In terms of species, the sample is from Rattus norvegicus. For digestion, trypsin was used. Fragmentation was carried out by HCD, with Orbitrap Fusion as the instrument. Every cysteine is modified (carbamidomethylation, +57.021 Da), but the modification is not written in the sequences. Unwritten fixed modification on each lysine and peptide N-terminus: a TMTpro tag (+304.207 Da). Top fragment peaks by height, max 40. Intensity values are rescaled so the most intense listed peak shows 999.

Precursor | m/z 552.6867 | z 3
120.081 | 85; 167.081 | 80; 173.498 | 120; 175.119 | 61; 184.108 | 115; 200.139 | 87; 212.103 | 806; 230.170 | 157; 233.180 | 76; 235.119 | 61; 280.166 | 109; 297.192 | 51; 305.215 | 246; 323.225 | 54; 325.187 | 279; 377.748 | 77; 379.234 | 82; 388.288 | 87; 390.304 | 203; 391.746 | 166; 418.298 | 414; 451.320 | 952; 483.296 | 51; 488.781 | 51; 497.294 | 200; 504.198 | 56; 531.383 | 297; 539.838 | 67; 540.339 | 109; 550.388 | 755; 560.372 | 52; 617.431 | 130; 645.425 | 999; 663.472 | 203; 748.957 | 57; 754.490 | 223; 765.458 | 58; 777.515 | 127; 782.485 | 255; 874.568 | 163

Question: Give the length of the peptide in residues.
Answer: Number of residues: 9.

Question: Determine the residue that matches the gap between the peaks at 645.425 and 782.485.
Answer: Observed 137.060, residue mass 137.059, matched to histidine (H).

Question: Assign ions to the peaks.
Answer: [(451.320, "y1 +K"), (550.388, "y2 +V"), (663.472, "y3 +I"), (777.515, "y4 +N"), (874.568, "y5 +P"), (418.298, "b1 +I"), (531.383, "b2 +L"), (645.425, "b3 +N"), (782.485, "b4 +H"), (391.746, "b4²⁺"), (497.294, "b6²⁺ +PN"), (765.458, "b4-NH3"), (488.781, "b6-NH3²⁺"), (390.304, "a1"), (617.431, "a3"), (754.490, "a4"), (184.108, "internal PN-CO"), (212.103, "internal PN"), (235.119, "internal HP"), (325.187, "internal PNI"), (305.215, "tag ion")]

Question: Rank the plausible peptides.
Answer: ILNHPNIVK
Confidence in the match: near certain, 99%
Other candidates: none found